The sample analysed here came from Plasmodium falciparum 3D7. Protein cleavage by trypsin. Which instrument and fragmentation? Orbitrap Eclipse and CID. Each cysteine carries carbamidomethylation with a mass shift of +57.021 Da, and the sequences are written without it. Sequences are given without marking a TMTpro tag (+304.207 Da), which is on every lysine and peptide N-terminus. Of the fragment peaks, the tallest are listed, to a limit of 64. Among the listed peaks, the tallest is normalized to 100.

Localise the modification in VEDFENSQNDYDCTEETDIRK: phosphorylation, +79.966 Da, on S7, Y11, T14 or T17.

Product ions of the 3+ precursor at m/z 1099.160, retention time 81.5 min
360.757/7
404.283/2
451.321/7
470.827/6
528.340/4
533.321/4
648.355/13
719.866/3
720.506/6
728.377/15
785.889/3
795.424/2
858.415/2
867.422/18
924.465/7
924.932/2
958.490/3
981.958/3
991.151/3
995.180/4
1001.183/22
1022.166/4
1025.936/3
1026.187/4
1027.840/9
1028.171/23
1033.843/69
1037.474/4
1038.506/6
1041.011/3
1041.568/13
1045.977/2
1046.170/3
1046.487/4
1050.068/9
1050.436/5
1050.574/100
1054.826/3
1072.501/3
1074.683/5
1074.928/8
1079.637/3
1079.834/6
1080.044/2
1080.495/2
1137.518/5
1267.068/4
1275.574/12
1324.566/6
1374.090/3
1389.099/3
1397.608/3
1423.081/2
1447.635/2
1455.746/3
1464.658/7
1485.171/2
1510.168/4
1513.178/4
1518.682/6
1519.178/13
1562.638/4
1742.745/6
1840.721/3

The evidence from y11^2 at 867.422, y13^2 at 981.958 and b10 at 1562.638 fits S7 and not Y11. Placement on S7 fits y9^2 at 728.377, y11^2 at 867.422 and b10 at 1562.638; placement on T14 does not. Agreement with y9^2 at 728.377, y11^2 at 867.422 and b10 at 1562.638 is found for S7 but not for T17. Modification site S7, peptide VEDFENS[+79.9663]QNDYDCTEETDIRK.

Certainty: near certain
Ions assigned: 451.321 y1, 720.506 y3, 360.757 y3^2, 1455.746 y9, 728.377 y9^2, 785.889 y10^2, 867.422 y11^2, 924.932 y12^2, 981.958 y13^2, 1045.977 y14^2, 1324.566 y18^2, 404.283 b1, 533.321 b2, 648.355 b3, 795.424 b4, 924.465 b5, 1038.506 b6, 1562.638 b10, 1840.721 b12, 1423.081 b20^2, 719.866 y9-NH3^2, 858.415 y11-H2O^2, 1037.474 y14-NH3^2, 1080.495 y15-H3PO4^2, 1137.518 y16-H3PO4^2, 1275.574 y18-H3PO4^2, 1397.608 y20-H3PO4^2, 1464.658 b10-H3PO4, 1742.745 b12-H3PO4, 1374.090 b20-H3PO4^2, 1046.487 y14^2 isotope